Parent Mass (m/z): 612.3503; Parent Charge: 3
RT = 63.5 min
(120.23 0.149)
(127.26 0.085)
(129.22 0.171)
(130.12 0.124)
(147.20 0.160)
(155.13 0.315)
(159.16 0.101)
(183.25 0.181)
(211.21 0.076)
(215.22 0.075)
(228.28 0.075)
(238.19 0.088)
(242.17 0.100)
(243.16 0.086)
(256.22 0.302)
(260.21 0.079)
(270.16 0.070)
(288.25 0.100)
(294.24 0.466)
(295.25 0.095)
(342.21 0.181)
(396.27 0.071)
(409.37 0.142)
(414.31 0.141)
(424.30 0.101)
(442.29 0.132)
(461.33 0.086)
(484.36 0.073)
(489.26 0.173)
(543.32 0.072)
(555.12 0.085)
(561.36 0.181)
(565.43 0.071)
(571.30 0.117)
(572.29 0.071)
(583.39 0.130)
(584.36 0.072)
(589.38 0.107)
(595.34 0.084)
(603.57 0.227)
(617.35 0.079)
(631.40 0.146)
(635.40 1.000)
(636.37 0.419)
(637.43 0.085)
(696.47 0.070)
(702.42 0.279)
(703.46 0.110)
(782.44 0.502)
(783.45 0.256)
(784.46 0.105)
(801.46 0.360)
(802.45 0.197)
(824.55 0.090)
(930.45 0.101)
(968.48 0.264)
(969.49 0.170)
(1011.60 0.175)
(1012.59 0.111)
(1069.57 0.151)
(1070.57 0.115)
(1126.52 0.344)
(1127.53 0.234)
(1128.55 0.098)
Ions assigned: 801.46 -> y7, 702.42 -> y6, 802.45 -> y7 M+1, 1011.60 -> y9, 631.40 -> y5, 414.31 -> y3-H2O, 583.39 -> b5, 1012.59 -> y9 M+1, 703.46 -> y6 M+1, 824.55 -> b7, 461.33 -> b8++, 215.22 -> a2, 484.36 -> b4, 543.32 -> y4-NH3, 565.43 -> b5-H2O, 696.47 -> b6
Match: ELIQVLQPIVAAQQER - 99%
Elemental formula: C81H139N23O25; Calculated mass: 1834.0312 Da; Protein match: Tryptophan--tRNA ligase, cytoplasmic (A0A913XCH3); Protein positions: 396-411; Species: Exaiptasia diaphana; Order not shown by the fragments: E1-Q4, A12-R16

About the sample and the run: The sample comes from Exaiptasia diaphana. The protease used was trypsin. Fragmentation was carried out by HCD, with Orbitrap Fusion Lumos as the instrument. MS2 resolution: low (0.5 m/z tolerance).